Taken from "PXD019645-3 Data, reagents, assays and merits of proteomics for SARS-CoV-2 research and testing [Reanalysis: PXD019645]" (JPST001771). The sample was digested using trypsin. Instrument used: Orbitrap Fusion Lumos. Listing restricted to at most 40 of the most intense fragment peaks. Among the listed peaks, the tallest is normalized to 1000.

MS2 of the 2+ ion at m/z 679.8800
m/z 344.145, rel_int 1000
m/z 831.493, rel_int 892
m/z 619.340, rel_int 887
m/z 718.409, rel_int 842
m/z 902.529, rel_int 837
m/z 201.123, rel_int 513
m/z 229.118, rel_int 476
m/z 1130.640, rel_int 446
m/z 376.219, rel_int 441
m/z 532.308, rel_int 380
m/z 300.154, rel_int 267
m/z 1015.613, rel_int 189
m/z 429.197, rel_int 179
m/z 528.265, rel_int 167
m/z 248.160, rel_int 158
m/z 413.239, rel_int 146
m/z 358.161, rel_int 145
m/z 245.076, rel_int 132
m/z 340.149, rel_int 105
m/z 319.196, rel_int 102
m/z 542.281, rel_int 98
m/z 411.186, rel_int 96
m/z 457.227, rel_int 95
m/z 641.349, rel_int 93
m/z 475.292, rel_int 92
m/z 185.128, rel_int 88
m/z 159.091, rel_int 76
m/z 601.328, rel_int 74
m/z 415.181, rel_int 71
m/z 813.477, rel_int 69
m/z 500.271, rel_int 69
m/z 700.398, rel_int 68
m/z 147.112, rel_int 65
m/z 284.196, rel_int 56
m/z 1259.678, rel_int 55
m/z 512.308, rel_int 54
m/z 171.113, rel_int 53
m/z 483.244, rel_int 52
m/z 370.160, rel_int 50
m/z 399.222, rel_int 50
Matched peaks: 147.112 (y1); 248.160 (y2); 319.196 (y3); 376.219 (y4); 532.308 (y6); 619.340 (y7); 718.409 (y8); 831.493 (y9); 902.529 (y10); 1015.613 (y11); 1130.640 (y12); 1259.678 (y13); 229.118 (b2); 344.145 (b3); 457.227 (b4); 528.265 (b5); 641.349 (b6); 601.328 (y7-H2O); 700.398 (y8-H2O); 813.477 (y9-H2O); 201.123 (a2); 500.271 (a5); 185.128 (internal-LA); 245.076 (internal-ED); 284.196 (internal-ALV); 300.154 (internal-DLA); 340.149 (internal-EDL-H2O); 358.161 (internal-EDL); 413.239 (internal-DLAL); 429.197 (internal-EDLA)
Rank 1: VEDLALVSGVGATK
Assignment confidence: 99%
Chemical formula: C59H103N15O21
Monoisotopic mass: 1357.7453 Da
Matched intensity: 93%
Bond coverage: 12 of 13
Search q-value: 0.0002
Measured neutral mass: 1357.745 Da
Order not fixed by the main ion series: G9-V10